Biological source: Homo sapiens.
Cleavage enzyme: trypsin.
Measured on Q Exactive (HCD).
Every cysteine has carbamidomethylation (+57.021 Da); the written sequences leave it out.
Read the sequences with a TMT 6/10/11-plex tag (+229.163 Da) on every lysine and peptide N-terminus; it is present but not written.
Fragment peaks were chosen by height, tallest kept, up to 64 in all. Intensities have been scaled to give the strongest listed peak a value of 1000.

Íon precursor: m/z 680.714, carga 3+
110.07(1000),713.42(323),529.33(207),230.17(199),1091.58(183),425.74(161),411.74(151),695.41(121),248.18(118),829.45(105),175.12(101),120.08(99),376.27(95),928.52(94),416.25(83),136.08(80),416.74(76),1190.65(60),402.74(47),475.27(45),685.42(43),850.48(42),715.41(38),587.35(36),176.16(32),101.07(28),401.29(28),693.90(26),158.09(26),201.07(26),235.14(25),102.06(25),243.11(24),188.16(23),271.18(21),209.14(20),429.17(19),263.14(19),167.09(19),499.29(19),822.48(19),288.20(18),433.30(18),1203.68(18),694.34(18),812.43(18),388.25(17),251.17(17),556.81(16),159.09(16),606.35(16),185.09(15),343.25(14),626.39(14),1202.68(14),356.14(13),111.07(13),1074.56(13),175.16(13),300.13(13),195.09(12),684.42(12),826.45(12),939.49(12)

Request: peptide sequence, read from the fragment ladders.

With a charge of 3+, the precursor at m/z 680.714 amounts to 2039.120 Da as a neutral molecule.

y-ion series, C-terminus onward, starting at 19.018 (water plus a proton):
y1 175.12: +156.10 = R
y2 288.20: +113.08 = L/I
y3 401.29: +113.09 = L/I
y(n) 587.35: +186.06 = a gap, perhaps W, or A + D, or E + G
y(n) 715.41: +128.06 = Q
y(n) 829.45: +114.04 = N
y(n) 928.52: +99.07 = V
y(n) 1091.58: +163.06 = Y
y(n) 1190.65: +99.07 = V
Remaining mass between the last y ion and MH+: 849.48 = an open gap

The b ladder begins at 1.007 (a proton) and is read from the N-terminus:
b1 416.25: +415.24 = W with the terminal +229.16
b2 529.33: +113.08 = L/I
b3 626.39: +97.06 = P
b4 713.42: +87.03 = S
b5 850.48: +137.06 = H

Sequence with mass gaps: WLPSHVYVNQ{186.06}LLR. Mass does not tell L from I, so L stands for either.

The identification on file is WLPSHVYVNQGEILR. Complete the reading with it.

186.06 = GE (calculated 186.064)
Whole peptide: calculated 2039.116 Da, measured 2039.120.

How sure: high, 99%
Ions assigned: imm. Q = 101.07, imm. E = 102.06, imm. H = 110.07, imm. Y = 136.08, y1-17 = 158.09, imm. W = 159.09, y1 = 175.12, internal-PS = 185.09, tag ion = 230.17, internal-VY-28 = 235.14, internal-NQ = 243.11, internal-VY = 263.14, y2-17 = 271.18, y2 = 288.20, internal-NQG = 300.13, a1 = 388.25, y3 = 401.29, b1 = 416.25, b5-18^2 = 416.74, b5^2 = 425.74, internal-NQGE = 429.17, b6^2 = 475.27, b2 = 529.33, b7^2 = 556.81, y5 = 587.35, b8^2 = 606.35, b3 = 626.39, a4 = 685.42, b4-18 = 695.41, b4 = 713.42, y6 = 715.41, y7-17 = 812.43, a5 = 822.48, y7 = 829.45, b5 = 850.48, y8 = 928.52, y9-17 = 1074.56, y9 = 1091.58, y10 = 1190.65